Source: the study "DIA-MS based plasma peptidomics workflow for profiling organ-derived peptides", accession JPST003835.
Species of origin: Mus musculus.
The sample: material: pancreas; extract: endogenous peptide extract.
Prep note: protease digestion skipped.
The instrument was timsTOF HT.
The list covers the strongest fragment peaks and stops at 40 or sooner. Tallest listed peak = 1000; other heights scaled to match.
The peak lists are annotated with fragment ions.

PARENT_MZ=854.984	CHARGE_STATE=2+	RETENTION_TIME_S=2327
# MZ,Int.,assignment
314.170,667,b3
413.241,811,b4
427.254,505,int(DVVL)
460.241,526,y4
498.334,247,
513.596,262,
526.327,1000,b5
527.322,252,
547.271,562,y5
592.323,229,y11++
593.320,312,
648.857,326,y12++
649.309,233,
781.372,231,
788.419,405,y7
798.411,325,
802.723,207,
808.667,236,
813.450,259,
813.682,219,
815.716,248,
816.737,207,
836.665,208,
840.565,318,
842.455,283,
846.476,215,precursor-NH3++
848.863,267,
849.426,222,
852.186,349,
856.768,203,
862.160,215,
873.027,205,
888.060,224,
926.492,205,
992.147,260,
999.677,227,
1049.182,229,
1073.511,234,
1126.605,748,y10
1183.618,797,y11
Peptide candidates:
#1 VDVVLGPIQLQSPSKE (0.90)
PTMs: none
Formula: C76H129N19O25
Theoretical neutral mass: 1707.9407 Da
Intensity explained: 50%
Bond coverage: 7 of 15
Protein match: Scavenger receptor cysteine-rich domain-containing protein DMBT1 (Dmbt1, Q60997)
Position in protein: 2011-2026
Measured neutral mass: 1707.953 Da